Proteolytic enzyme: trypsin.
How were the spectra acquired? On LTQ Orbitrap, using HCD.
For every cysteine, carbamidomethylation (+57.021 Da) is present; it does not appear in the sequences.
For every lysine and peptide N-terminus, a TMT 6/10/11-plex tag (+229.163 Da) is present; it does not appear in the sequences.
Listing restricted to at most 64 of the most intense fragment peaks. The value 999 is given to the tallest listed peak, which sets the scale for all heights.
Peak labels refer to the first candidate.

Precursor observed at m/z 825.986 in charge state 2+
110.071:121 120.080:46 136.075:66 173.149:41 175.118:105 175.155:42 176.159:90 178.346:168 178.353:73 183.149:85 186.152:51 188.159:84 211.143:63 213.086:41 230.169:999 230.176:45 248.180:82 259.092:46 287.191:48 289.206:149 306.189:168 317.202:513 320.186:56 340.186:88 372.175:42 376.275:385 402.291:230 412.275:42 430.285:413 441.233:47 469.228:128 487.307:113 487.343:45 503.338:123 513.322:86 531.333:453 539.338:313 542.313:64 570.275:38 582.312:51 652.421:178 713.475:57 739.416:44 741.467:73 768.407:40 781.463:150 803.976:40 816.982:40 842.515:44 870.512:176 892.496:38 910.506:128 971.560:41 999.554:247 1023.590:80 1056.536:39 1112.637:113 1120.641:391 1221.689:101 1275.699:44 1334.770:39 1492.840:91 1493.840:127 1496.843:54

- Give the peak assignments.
  y1 (376.275) | y2 (539.338) | y3 (652.421) | y4 (781.463) | y5 (910.506) | y6 (1023.590) | y7 (1120.641) | y8 (1221.689) | y9 (1334.770) | b1 (317.202) | b2 (430.285) | b3 (531.333) | b5 (741.467) | b6 (870.512) | b7 (999.554) | b8 (1112.637) | b9 (1275.699) | y5-H2O (892.496) | b2-H2O (412.275) | b3-H2O (513.322) | a1 (289.206) | a2 (402.291) | a3 (503.338) | a5 (713.475) | a6 (842.515) | a7 (971.560) | p-H2O++ (816.982) | int. PL-CO (183.149) | int. PL (211.143) | int. EE (259.092) | int. PLE (340.186) | int. LEE (372.175) | int. TPLE (441.233) | int. PLEE (469.228) | int. PLEEL (582.312) | imm(Y) (136.075) | whole tag (230.169)

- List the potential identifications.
  - SITPLEELYK | 99%